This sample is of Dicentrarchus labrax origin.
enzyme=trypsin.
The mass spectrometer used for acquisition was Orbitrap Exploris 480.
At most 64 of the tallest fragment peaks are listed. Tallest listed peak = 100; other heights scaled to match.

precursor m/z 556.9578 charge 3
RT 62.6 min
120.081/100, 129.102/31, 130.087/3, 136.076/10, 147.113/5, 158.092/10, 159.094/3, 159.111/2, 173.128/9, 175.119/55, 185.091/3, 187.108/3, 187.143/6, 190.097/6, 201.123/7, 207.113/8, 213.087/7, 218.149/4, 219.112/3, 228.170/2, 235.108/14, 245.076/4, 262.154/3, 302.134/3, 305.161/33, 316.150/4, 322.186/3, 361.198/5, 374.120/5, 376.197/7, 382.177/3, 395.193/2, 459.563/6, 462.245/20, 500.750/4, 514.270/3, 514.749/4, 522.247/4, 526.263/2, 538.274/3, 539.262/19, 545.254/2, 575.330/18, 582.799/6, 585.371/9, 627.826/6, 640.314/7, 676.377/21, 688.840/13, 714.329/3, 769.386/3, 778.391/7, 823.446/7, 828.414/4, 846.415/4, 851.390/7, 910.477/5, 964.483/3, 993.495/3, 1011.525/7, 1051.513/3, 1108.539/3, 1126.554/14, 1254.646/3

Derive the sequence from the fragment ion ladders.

Precursor at m/z 556.9578 and 3+, hence neutral mass 1667.852 Da.

The y series goes from the C-terminus, and its starting value is water plus a proton (19.018):
y1 175.119: +156.101 = R
y2 361.198: +186.079 = W
y3 462.245: +101.047 = T
y4 575.330: +113.085 = L/I
y5 676.377: +101.047 = T
y6 823.446: +147.069 = F
y7 910.477: +87.031 = S
y8 1011.525: +101.048 = T
y9 1126.554: +115.029 = D
y10 1254.646: +128.092 = K
MH+ exceeds the last y ion by 414.21, corresponding to residues left unassigned

For the b series, read from the N-terminus and start from a proton (1.007):
b2 201.123: +200.116 = a gap that may be L/I + S, or T + V (this step gives no order)
b3 316.150: +115.027 = D
b? 846.415: +530.265 = residues left unassigned
b? 993.495: +147.080 = F

Across the two ladders, b 316.150 to the complement of y 1254.646: 99.07 = V

Reading, N- to C-terminus: (200.116 Da)DVKDTSFTLTWR (unresolved stretches are given as masses). L stands for leucine or isoleucine, which have the same mass.

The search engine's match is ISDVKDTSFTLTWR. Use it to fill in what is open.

- IS: calculated 200.116, observed 200.116
Calculated mass 1667.852 Da; observed 1667.852 Da.

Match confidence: 99%
Ion assignments: imm(F) = 120.081; y1 = 175.119; y5 = 676.377; y3 = 462.245; b10-NH3(2+) = 539.262; y4 = 575.330; internal SF = 235.108; y9 = 1126.554; y1-NH3 = 158.092; a2 = 173.128; internal SF-CO = 207.113; b2 = 201.123; y8 = 1011.525; y6 = 823.446; y13(2+) = 778.391; y10(2+) = 627.826; y7 = 910.477; y2 = 361.198; b8 = 846.415; b3 = 316.150; b8-H2O = 828.414; y9-H2O = 1108.539; b9 = 993.495; y10 = 1254.646; y13-H2O(2+) = 769.386; internal SDV = 302.134; imm(W) = 159.094; internal VK = 228.170